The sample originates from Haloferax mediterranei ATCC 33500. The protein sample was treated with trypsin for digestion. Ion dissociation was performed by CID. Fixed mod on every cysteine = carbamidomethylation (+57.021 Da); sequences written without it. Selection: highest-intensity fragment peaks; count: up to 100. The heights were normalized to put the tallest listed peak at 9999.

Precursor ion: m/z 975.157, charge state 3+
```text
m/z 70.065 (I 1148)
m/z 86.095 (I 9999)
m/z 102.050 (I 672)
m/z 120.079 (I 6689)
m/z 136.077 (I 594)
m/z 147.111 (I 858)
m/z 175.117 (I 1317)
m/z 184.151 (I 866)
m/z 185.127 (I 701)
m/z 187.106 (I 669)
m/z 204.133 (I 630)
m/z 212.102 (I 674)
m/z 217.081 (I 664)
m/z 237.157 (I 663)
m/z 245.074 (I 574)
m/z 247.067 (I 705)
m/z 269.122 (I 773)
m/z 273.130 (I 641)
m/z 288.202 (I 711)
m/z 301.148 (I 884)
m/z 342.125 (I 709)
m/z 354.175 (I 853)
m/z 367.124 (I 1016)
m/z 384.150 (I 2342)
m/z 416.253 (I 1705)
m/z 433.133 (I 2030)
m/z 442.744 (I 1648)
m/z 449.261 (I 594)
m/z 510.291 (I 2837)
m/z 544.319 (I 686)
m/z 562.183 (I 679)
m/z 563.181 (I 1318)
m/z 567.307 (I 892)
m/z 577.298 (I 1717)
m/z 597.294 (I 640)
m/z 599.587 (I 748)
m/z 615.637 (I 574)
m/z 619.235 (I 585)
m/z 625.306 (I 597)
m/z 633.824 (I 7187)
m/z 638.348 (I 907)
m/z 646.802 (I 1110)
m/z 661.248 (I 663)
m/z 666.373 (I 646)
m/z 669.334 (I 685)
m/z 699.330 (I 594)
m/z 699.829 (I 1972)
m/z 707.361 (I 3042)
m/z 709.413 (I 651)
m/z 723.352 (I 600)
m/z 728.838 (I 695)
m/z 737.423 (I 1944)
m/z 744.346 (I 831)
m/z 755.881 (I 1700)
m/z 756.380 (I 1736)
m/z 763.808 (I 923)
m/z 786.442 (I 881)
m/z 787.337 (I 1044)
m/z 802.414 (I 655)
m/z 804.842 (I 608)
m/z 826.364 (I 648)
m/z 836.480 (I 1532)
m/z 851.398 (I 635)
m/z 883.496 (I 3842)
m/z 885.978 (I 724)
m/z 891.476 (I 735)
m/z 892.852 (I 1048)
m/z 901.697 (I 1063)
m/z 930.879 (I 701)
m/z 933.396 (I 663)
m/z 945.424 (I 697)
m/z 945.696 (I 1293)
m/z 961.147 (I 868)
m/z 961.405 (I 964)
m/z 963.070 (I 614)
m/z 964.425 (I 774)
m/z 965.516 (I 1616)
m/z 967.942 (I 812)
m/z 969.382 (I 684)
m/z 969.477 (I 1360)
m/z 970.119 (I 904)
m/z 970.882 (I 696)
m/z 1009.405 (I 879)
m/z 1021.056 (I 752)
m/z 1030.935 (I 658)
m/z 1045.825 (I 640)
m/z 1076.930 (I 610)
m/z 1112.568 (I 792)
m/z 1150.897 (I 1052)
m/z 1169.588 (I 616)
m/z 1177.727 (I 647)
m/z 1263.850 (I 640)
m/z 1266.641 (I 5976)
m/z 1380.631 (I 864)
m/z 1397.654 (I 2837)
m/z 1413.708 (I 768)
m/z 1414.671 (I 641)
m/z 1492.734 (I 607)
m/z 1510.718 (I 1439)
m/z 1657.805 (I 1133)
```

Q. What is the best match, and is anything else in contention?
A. APIDIQVVEGMDEIFPGNDPELQGALR
Confidence: 0.98

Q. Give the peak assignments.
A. 86.095 [L/I immonium], 633.824 [y_12++], 120.079 [F immonium], 1266.641 [y_12], 883.496 [y_8], 707.361 [y_13++], 510.291 [b_5], 1397.654 [b_13], 384.150 [PGND internal], 737.423 [b_7], 965.516 [b_9], 836.480 [b_8], 969.477 [precursor-NH3+++], 175.117 [y_1], 70.065 [P immonium], 1657.805 [b_15], 638.348 [b_6], 567.307 [PIDIQ internal], 786.442 [y_7], 1380.631 [b_13-NH3], 1112.568 [y_10], 269.122 [PGN internal], 1413.708 [y_13], 288.202 [y_2], 185.127 [AL internal], 544.319 [y_5], 217.081 [DE-CO internal], 1169.588 [y_11], 1492.734 [b_14-H2O], 625.306 [y_12-NH3++], 245.074 [DE internal]

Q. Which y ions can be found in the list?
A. y1, y2, y5, y7, y8, y10, y11, y12 and y13.

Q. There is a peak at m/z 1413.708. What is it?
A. It is y_13 at m/z 1413.708: the last 13 residues (FPGNDPELQGALR), charge 1+.

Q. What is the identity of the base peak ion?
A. Peak at m/z 86.095, assigned L/I immonium: the immonium ion of leucine or isoleucine.

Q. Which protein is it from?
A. NAD(P)/FAD-dependent oxidoreductase (ndh, I3R533), residues 177 to 203.